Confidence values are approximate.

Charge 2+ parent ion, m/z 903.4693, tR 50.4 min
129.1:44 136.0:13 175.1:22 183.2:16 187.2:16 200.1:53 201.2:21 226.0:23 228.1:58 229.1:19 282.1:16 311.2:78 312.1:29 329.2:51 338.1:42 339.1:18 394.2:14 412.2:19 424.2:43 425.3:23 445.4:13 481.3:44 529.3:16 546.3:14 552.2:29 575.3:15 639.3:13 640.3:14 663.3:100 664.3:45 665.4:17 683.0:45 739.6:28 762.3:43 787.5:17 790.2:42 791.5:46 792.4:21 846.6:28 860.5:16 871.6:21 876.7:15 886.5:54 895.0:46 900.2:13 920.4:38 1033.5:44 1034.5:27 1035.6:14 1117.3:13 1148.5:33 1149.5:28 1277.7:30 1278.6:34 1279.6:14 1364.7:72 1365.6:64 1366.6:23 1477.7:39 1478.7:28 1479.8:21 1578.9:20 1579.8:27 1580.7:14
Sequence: NLTLSEDLEKPVEYR [almost certain, 99%]
Elemental formula: C79H128N20O28
Theoretical neutral mass: 1804.9207 Da
Mass error: +1.9 ppm
Source protein: Eukaryotic translation initiation factor 5 (eif5.S, Q8AVM2)
Order not shown by the fragments: P11-E13
Matched peaks:
129.1 44 unassigned
136.0 13 Imm-Y
175.1 22 y1
183.2 16 unassigned
187.2 16 unassigned
200.1 53 a2
201.2 21 unassigned
226.0 23 unassigned
228.1 58 b2
229.1 19 unassigned
282.1 16 unassigned
311.2 78 b3-H2O
312.1 29 unassigned
329.2 51 b3
338.1 42 y2
339.1 18 unassigned
394.2 14 unassigned
412.2 19 unassigned
424.2 43 b4-H2O
425.3 23 unassigned
445.4 13 unassigned
481.3 44 unassigned
529.3 16 b5
546.3 14 unassigned
552.2 29 unassigned
575.3 15 unassigned
639.3 13 y10++
640.3 14 b6-H2O
663.3 100 y5
664.3 45 y5 isotope
665.4 17 unassigned
683.0 45 y11++
739.6 28 y12++
762.3 43 unassigned
787.5 17 unassigned
790.2 42 y13++
791.5 46 y6
792.4 21 y6 isotope
846.6 28 y14++
860.5 16 unassigned
871.6 21 unassigned
876.7 15 unassigned
886.5 54 b8
895.0 46 unassigned
900.2 13 unassigned
920.4 38 y7
1033.5 44 y8
1034.5 27 y8 isotope
1035.6 14 unassigned
1117.3 13 unassigned
1148.5 33 y9
1149.5 28 y9 isotope
1277.7 30 y10
1278.6 34 unassigned
1279.6 14 unassigned
1364.7 72 y11
1365.6 64 y11 isotope
1366.6 23 unassigned
1477.7 39 y12
1478.7 28 y12 isotope
1479.8 21 unassigned
1578.9 20 y13
1579.8 27 unassigned
1580.7 14 unassigned

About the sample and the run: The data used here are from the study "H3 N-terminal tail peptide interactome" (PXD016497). Biological source: Xenopus laevis. Sample details: material: egg extract; extract: biotinylated H3.3 N-terminal tail peptide pull-down, streptavidin beads. Protein digestion was performed with trypsin. The instrument was Orbitrap Fusion, and the fragmentation method was HCD. The fragment scans are low resolution (about ±0.5 m/z).